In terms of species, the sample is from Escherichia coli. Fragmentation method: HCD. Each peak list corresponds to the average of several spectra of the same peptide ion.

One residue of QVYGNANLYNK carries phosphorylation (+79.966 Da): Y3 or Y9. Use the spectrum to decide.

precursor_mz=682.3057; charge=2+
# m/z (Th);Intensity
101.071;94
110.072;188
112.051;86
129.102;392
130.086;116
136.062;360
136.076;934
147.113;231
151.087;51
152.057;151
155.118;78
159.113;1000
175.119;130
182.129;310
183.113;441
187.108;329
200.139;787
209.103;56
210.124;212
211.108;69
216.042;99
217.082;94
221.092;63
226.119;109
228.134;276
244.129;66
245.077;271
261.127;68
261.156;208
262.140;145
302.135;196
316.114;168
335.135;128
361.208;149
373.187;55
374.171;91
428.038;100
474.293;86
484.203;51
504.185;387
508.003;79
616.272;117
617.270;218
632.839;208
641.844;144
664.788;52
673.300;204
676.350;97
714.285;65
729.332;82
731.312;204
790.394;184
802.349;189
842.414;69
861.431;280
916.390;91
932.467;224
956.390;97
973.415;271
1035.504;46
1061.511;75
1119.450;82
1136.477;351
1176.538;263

Ion evidence (y3 at 504.185, y4 at 617.270 and y8 at 973.415) fits Y9, not Y3. Position of the modification: Y9. Written out: QVYGNANLY(+79.97)NK.

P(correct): 0.99
Identified fragments:
* 101.071 = a1
* 129.102 = y1-H2O
* 130.086 = y1-NH3
* 136.076 = immonium Y
* 147.113 = y1
* 200.139 = a2
* 210.124 = b2-H2O
* 211.108 = b2-NH3
* 216.042 = immonium Y(ph)
* 221.092 = int. YG
* 228.134 = b2
* 244.129 = y2-NH3
* 261.156 = y2
* 335.135 = int. YGN
* 373.187 = b3-H2O
* 374.171 = b3-NH3
* 504.185 = y3
* 616.272 = b6-NH3
* 617.270 = y4
* 673.300 = parent-H2O++
* 714.285 = y5-NH3
* 729.332 = b7-H2O
* 731.312 = y5
* 802.349 = y6
* 842.414 = b8-H2O
* 916.390 = y7
* 956.390 = y8-NH3
* 973.415 = y8
* 1119.450 = y9-NH3
* 1136.477 = y9